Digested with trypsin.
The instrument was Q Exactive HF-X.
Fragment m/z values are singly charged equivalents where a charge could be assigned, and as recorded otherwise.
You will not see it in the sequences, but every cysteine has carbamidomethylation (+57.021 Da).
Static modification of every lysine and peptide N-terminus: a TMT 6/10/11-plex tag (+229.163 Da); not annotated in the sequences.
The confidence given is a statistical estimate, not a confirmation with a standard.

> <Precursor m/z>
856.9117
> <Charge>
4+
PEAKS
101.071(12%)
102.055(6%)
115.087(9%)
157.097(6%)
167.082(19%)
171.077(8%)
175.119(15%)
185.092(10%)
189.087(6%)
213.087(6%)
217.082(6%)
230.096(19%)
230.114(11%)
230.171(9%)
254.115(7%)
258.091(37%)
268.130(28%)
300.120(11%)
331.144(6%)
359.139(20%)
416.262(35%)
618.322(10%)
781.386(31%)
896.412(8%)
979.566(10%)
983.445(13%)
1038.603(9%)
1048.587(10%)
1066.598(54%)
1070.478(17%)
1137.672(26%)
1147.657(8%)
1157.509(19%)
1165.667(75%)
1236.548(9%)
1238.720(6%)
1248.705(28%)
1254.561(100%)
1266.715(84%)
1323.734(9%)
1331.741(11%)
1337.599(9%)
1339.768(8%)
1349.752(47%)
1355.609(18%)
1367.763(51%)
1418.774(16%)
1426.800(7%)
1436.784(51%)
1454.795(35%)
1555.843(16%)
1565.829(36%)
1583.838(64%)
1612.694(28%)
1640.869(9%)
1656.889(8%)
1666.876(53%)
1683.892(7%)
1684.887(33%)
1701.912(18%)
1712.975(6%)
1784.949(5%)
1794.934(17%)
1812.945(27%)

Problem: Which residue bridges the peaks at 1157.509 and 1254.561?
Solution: A gap of 97.052 fits proline (P), residue mass 97.053.

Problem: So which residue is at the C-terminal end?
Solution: Arginine, written R.

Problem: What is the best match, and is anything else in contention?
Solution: {"MKSSSSVTTSETQPCTPSSSDYSDLQR": "almost certain"}

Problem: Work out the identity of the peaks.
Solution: y11 at 1254.561, b8 at 1266.715, b7 at 1165.667, b11 at 1583.838, b6 at 1066.598, b12-H2O at 1666.876, b9 at 1367.763, b10-H2O at 1436.784, b9-H2O at 1349.752, PC internal at 258.091, b11-H2O at 1565.829, y3 at 416.262, b10 at 1454.795, b12 at 1684.887, y6 at 781.386, b8-H2O at 1248.705, y14 at 1612.694, b13 at 1812.945, a7 at 1137.672, PCT internal at 359.139, PC-CO internal at 230.096, PS-H2O internal at 167.082, y10 at 1157.509, y12 at 1355.609, b13-H2O at 1794.934, y9 at 1070.478, a11 at 1555.843, y1 at 175.119, y8 at 983.445, imm Q at 101.071, TQ internal at 230.114, b6-H2O at 1048.587, y5 at 618.322, PS internal at 185.092, b5 at 979.566, y11-H2O at 1236.548, intact tag at 230.171, a6 at 1038.603, y12-H2O at 1337.599, TS-H2O internal at 171.077, b7-H2O at 1147.657, a12 at 1656.889, a9 at 1339.768, y7 at 896.412, a10 at 1426.800, SE internal at 217.082, imm E at 102.055, TS internal at 189.087, a8 at 1238.720, PS-CO internal at 157.097, a13 at 1784.949